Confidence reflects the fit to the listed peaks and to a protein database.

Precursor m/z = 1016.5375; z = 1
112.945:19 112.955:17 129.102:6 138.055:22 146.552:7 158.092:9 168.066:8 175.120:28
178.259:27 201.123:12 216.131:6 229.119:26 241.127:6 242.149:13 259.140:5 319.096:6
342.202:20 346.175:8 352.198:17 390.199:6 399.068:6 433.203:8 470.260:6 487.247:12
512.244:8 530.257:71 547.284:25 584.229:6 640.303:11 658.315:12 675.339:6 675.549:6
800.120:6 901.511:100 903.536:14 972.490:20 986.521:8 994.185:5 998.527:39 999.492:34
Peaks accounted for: 175.120 y1; 547.284 y5; 675.339 y6; 901.511 y8; 229.119 b2; 342.202 b3; 470.260 b4; 433.203 y4-NH3; 530.257 y5-NH3; 658.315 y6-NH3; 201.123 a2; 998.527 precursor-H2O; 242.149 internal IQ
Peptide call: DIIQPSSTR (very strong)
Modified residues: none; Calculated mass: 1015.5298 Da; Matched intensity: 55%; Backbone bonds with an ion: 5 of 8; From protein: Propionyl-CoA carboxylase beta chain, mitochondrial (PCCB, P05166); Residues: 504-512; Organism: Homo sapiens; Measured neutral mass: 1015.530 Da; Residues whose order the peaks leave open: P5-T8

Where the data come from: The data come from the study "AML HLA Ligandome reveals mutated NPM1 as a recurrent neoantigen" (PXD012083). organism=Homo sapiens. Recorded for this sample: clinical group: acute myeloid leukemia; extract: HLA-bound peptides (immunoprecipitation). Protease: none. Fragmentation | HCD.